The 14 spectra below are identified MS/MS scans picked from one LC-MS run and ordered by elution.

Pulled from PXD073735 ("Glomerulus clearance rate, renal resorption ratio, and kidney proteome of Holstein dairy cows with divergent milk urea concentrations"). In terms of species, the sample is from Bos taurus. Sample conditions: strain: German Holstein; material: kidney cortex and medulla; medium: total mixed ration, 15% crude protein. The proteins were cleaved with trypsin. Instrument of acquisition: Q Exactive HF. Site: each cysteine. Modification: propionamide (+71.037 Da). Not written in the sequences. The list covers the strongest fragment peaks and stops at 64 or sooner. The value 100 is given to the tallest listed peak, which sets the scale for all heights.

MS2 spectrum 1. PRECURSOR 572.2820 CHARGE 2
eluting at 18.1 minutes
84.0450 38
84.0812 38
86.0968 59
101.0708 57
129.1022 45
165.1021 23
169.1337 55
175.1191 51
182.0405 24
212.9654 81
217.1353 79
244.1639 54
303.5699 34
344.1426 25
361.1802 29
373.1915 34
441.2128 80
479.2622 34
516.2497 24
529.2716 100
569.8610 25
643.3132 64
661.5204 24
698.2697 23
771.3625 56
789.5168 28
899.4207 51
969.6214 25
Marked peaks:
y1 +R 175.1191
y3 +GE 361.1802
y5 +PA 529.2716
y6 +N 643.3132
y7 +Q 771.3625
y8 +Q 899.4207
b3 +LMQ 373.1915
y8-H2O^2 441.2128
a2 217.1353
Imm-E-H2O 84.0450
Imm-L/I 86.0968
Imm-Q 101.0708
Best candidate: LMQQNPAGER
P(correct): 0.99
Runners-up: -

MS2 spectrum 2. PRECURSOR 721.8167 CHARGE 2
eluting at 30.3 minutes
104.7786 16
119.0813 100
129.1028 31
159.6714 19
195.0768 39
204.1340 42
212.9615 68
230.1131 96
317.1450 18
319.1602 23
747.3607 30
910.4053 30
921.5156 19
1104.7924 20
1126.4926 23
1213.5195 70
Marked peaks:
y2 +GK 204.1340
y3 +D 319.1602
y8 910.4053
y10 +TD 1126.4926
y11 +S 1213.5195
b2 +TQ 230.1131
b3 +S 317.1450
y1-H2O 129.1028
Best candidate: TQSTDDEYALDGK
P(correct): 0.90
Runners-up: -

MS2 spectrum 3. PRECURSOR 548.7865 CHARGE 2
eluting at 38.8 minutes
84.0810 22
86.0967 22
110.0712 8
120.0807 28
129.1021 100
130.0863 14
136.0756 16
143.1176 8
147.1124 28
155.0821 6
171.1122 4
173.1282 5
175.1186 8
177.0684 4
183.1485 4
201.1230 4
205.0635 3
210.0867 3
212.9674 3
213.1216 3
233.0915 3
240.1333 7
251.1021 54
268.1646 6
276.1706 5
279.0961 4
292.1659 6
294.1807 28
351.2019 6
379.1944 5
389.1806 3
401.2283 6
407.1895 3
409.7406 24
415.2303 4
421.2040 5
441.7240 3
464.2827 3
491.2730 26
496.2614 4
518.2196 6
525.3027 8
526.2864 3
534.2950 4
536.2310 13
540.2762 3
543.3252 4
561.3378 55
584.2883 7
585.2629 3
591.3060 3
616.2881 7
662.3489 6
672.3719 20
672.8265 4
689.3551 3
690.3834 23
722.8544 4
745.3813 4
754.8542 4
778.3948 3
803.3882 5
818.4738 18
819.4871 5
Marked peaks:
y1 +K 147.1124
y2 +F 294.1807
y4 +GI 464.2827
y5 +P 561.3378
y6 +E 690.3834
y7 +K 818.4738
y7^2 409.7406
y8^2 +Y 491.2730
b2 +DY 279.0961
b3 +K 407.1895
b4 +E 536.2310
b7 +PGI 803.3882
y1-H2O 129.1021
y1-NH3 130.0863
y2-H2O 276.1706
y6-H2O 672.3719
y7-NH3^2 401.2283
b3-H2O 389.1806
b4-H2O 518.2196
a2 251.1021
a3 379.1944
parent-NH3^2 540.2762
internal GI-CO 143.1176
internal PG 155.0821
internal GI 171.1122
internal PGI 268.1646
internal YK 292.1659
internal PGIF 415.2303
internal YKE 421.2040
Imm-K-NH3 84.0810
Imm-L/I 86.0967
Imm-F 120.0807
Imm-Y 136.0756
Best candidate: DYKEPGIFK
P(correct): 0.99
Runners-up: -

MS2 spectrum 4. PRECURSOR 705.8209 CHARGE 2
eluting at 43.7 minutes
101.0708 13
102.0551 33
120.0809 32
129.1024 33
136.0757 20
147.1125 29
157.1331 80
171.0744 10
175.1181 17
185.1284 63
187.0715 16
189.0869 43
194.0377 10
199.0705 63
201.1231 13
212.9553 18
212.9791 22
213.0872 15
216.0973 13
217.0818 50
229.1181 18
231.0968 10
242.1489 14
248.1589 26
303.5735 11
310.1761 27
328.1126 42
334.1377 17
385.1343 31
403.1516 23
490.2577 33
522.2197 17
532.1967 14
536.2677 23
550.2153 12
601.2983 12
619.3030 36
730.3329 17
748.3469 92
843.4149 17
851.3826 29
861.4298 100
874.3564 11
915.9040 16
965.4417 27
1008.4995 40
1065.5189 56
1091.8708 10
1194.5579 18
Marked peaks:
y1 +K 147.1125
y2 +T 248.1589
y4 +NQ 490.2577
y5 +E 619.3030
y6 +E 748.3469
y7 +L 861.4298
y8 +F 1008.4995
y9 +G 1065.5189
y10 +E 1194.5579
b2 +DT 217.0818
b5 +EGF 550.2153
y1-H2O 129.1024
y5-H2O 601.2983
y6-H2O 730.3329
y7-H2O 843.4149
b2-H2O 199.0705
b3-H2O 328.1126
b4-H2O 385.1343
a2 189.0869
a5 522.2197
internal EG 187.0715
internal TE-H2O 213.0872
internal TE 231.0968
internal EGF 334.1377
Imm-Q 101.0708
Imm-E 102.0551
Imm-F 120.0809
Best candidate: DTEGFLEENQTK
P(correct): 0.99
Runners-up: -

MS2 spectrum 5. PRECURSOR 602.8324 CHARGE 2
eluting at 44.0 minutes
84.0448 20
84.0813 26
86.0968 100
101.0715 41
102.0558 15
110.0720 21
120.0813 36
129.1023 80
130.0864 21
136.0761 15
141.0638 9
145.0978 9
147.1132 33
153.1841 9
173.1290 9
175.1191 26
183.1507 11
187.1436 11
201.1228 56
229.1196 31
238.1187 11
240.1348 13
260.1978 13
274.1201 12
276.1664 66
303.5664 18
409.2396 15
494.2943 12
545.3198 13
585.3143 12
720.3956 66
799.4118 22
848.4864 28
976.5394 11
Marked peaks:
y1 +K 147.1132
y2 +I 260.1978
y4 +FS 494.2943
y6 +PE 720.3956
y7 +K 848.4864
y8 +Q 976.5394
y9^2 +L 545.3198
b2 +DL 229.1196
y1-H2O 129.1023
y1-NH3 130.0864
a2 201.1228
Imm-E-H2O 84.0448
Imm-K-NH3 84.0813
Imm-L/I 86.0968
Imm-Q 101.0715
Imm-E 102.0558
Imm-F 120.0813
Best candidate: DLQKPEFSIK
P(correct): 0.99
Runners-up: -

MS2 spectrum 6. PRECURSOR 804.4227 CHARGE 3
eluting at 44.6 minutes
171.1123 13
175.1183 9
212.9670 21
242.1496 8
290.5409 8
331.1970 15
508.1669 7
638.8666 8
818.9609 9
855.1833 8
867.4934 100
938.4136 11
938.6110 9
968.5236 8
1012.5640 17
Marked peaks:
y3 +PSK 331.1970
y10 1012.5640
y16^2 818.9609
y17^2 +P 867.4934
y19^2 +SD 968.5236
b2 +GI 171.1123
b3 +A 242.1496
Best candidate: GIASM(+15.99)SDPPTANIKPTPVVSTPSK
P(correct): 0.90
Runners-up: -

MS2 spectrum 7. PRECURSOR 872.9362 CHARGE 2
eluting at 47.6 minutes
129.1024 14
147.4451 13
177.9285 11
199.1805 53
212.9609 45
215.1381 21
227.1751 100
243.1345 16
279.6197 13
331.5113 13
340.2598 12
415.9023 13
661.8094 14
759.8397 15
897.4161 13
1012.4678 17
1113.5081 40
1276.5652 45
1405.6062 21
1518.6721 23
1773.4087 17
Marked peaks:
y7 897.4161
y8 +D 1012.4678
y9 +T 1113.5081
y10 +Y 1276.5652
y11 +E 1405.6062
y12 +L 1518.6721
y12^2 759.8397
b2 +LL 227.1751
b3 +L 340.2598
y1-H2O 129.1024
a2 199.1805
internal LE-CO 215.1381
internal LE 243.1345
Best candidate: LLLEYTDSNYEEKK
P(correct): 0.90
Runners-up: -

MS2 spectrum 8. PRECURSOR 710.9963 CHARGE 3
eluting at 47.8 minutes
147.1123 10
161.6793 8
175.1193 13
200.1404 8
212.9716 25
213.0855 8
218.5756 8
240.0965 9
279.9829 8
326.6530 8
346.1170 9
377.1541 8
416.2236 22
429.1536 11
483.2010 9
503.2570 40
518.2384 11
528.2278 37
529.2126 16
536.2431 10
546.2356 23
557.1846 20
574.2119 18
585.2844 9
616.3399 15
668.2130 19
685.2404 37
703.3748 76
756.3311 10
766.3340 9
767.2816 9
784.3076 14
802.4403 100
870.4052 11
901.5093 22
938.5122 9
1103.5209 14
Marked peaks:
y1 +R 175.1193
y4 +PGS 416.2236
y5 +S 503.2570
y6 +L 616.3399
y7 +S 703.3748
y8 +V 802.4403
y9 +V 901.5093
b3 +CGN 346.1170
b5 +TV 546.2356
b4-H2O 429.1536
b5-H2O 528.2278
b5-NH3 529.2126
a5 518.2384
internal PD 213.0855
internal PDDDN 557.1846
internal PDDDNQ 685.2404
Best candidate: CGNTVPDDDNQVVSLSPGSR
P(correct): 0.90
Runners-up: -

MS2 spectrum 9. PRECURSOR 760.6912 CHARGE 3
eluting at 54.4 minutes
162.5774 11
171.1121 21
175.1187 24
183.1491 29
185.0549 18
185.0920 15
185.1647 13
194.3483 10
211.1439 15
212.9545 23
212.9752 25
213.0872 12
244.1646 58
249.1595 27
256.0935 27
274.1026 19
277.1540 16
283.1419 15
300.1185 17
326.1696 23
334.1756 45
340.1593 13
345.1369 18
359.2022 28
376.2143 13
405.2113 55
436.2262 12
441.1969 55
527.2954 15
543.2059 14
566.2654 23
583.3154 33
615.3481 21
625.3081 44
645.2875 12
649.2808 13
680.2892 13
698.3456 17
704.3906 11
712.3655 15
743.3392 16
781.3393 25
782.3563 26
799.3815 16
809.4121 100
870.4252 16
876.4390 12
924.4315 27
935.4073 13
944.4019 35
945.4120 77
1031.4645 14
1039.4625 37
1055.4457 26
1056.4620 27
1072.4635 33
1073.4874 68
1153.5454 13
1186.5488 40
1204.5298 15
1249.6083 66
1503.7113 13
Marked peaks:
y2 +PK 244.1646
y6 583.3154
y7 +E 712.3655
y8 +P 809.4121
y8^2 405.2113
y9 +D 924.4315
y10 +D 1039.4625
y12 +PL 1249.6083
y12^2 625.3081
b3 +DSA 274.1026
b4 +A 345.1369
b11 1031.4645
y15-NH3 1503.7113
b2-H2O 185.0549
b3-H2O 256.0935
b6-H2O 543.2059
internal PLD 326.1696
internal GPGQ 340.1593
internal PLDD 441.1969
Best candidate: DSAASEAQTGLPLDDPEGPGQPK
P(correct): 0.90
Runners-up: -
Further peaks fit a co-eluting peptide: AVYLQYTDENFR, 2+, precursor 759.86. Ions: b2 171.1121, y1 175.1187, b3 334.1756, y3 436.2262, y6 781.3393, y7 944.4019, y8 1072.4635

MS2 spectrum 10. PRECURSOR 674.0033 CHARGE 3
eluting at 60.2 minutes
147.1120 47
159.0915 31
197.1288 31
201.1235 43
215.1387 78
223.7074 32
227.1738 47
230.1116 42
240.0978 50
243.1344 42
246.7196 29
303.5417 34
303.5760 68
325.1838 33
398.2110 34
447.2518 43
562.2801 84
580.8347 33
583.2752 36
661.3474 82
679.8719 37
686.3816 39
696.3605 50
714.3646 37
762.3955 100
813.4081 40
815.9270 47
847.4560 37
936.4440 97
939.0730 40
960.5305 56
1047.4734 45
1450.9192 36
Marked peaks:
y1 +K 147.1120
y5 447.2518
y6 +D 562.2801
y7 +V 661.3474
y8 +T 762.3955
y9 +C 936.4440
b2 +EL 243.1344
b6 714.3646
y2-NH3 201.1235
y10-NH3 1047.4734
b5-H2O 583.2752
b6-H2O 696.3605
a2 215.1387
internal LL 227.1738
internal TQ 230.1116
Best candidate: ELETQLLEQCTVDTGAAK
P(correct): 0.90
Runners-up: -

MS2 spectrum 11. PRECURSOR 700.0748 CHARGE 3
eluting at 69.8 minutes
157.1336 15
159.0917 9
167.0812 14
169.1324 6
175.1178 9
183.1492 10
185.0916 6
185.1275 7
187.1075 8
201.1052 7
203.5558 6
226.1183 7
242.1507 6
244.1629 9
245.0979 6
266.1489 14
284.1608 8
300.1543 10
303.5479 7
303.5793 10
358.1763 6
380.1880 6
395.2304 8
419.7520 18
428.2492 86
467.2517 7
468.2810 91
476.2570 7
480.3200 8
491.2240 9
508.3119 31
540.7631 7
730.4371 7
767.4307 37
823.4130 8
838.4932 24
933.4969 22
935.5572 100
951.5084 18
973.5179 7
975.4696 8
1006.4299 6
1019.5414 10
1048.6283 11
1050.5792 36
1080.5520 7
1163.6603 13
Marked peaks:
y4 428.2492
y8 838.4932
y8^2 419.7520
y9 +P 935.5572
y9^2 468.2810
y10 +L 1048.6283
b2 +AL 185.1275
b7 767.4307
b9 +PS 951.5084
b9^2 476.2570
b10 +V 1050.5792
b11 +L 1163.6603
b9-H2O 933.4969
b9-H2O^2 467.2517
a2 157.1336
internal PS-H2O 167.0812
internal PS 185.0916
internal SV 187.1075
internal VPS-H2O 266.1489
internal VPS 284.1608
internal PPSLI 508.3119
Best candidate: ALEKEPVPSVLPPSLIPPSK
P(correct): 0.90
Runners-up: -

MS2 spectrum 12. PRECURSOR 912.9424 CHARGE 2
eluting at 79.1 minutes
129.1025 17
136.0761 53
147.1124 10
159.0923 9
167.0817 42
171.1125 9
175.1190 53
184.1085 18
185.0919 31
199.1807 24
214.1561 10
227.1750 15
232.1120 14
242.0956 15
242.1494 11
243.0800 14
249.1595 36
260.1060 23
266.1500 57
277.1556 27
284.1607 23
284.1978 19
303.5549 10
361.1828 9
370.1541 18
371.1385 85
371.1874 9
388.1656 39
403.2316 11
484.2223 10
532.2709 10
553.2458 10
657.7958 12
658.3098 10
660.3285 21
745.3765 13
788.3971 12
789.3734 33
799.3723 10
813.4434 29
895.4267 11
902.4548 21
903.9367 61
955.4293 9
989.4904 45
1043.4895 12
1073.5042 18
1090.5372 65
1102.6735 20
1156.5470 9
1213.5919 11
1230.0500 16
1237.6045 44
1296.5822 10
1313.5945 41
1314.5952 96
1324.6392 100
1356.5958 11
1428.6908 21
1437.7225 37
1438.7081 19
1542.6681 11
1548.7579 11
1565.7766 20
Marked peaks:
y1 +R 175.1190
y3 +LD 403.2316
y4 +E 532.2709
y5 +Q 660.3285
y6 +E 789.3734
y7 +L 902.4548
y8 +S 989.4904
y9 +T 1090.5372
y10 +F 1237.6045
y11 +S 1324.6392
y12 +L 1437.7225
y13 +Q 1565.7766
b2 +QM 260.1060
b3 +Q 388.1656
y9-NH3 1073.5042
y13-NH3 1548.7579
b2-H2O 242.0956
b2-NH3 243.0800
b3-H2O 370.1541
b3-NH3 371.1385
b4-NH3 484.2223
a2 232.1120
parent-H2O^2 903.9367
internal QL-CO 214.1561
internal QL 242.1494
Best candidate: QMQLSFTSLEQELDR
P(correct): 0.99
Runners-up: -

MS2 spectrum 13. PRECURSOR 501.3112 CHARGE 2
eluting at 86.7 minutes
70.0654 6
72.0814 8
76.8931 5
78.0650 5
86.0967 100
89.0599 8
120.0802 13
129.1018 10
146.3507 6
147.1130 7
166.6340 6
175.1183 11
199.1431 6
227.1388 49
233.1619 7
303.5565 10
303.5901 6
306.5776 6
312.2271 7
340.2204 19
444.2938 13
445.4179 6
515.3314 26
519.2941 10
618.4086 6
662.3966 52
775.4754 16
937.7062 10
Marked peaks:
y1 +R 175.1183
y4 +VVA 444.2938
y5 +A 515.3314
y6 +F 662.3966
y7 +L 775.4754
b2 +(+42.01)-AI 227.1388
b3 +L 340.2204
a2 199.1431
a3 312.2271
Imm-V 72.0814
Imm-L/I 86.0967
Imm-F 120.0802
Best candidate: (+42.01)-AILFAVVAR
P(correct): 0.99
Runners-up: -

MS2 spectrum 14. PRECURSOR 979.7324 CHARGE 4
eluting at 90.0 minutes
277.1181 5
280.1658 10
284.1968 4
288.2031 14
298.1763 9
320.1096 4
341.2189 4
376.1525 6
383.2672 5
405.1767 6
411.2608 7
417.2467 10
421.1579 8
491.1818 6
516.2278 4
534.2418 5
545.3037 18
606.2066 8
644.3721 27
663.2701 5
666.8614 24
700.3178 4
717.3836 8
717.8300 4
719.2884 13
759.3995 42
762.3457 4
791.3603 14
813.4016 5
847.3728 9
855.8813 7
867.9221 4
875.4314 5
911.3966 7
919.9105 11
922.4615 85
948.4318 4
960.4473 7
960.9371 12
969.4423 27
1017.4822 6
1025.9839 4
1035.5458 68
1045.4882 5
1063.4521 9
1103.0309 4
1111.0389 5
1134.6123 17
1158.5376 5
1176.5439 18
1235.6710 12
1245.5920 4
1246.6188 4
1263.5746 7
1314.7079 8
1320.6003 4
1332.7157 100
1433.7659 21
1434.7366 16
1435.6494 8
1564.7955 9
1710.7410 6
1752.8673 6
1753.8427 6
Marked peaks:
y2 +LR 288.2031
y3 +E 417.2467
y4 +Q 545.3037
y5 +V 644.3721
y6 +D 759.3995
y7 +Y 922.4615
y8 +L 1035.5458
y9 +V 1134.6123
y10 +T 1235.6710
y11 +P 1332.7157
y11^2 666.8614
y12 +T 1433.7659
y12^2 717.3836
y13 +M 1564.7955
y15 +GM 1752.8673
b3 +DLM(+15.99) 376.1525
b4 +D 491.1818
b5 +D 606.2066
b6 +L 719.2884
b9 +KSE 1063.4521
b10 +L 1176.5439
b11 +S 1263.5746
b12 +G 1320.6003
b13^2 +N 717.8300
b14^2 +F 791.3603
b15 +E 1710.7410
b15^2 855.8813
b16^2 +Q 919.9105
b17^2 +V 969.4423
b18^2 +I 1025.9839
b20^2 +LG 1111.0389
y11-H2O 1314.7079
y15-H2O^2 867.9221
b10-H2O 1158.5376
b16-NH3^2 911.3966
b17-H2O^2 960.4473
b17-NH3^2 960.9371
b18-NH3^2 1017.4822
internal FE 277.1181
internal PTV-H2O 280.1658
internal ILG 284.1968
internal PTV 298.1763
internal GMM 320.1096
internal QVI 341.2189
internal VILG 383.2672
internal FEQ 405.1767
internal PTVL 411.2608
internal GMMT 421.1579
Best candidate: DLM(+15.99)DDLKSELSGNFEQVILGMMTPTVLYDVQELR
P(correct): 0.99
Runners-up: -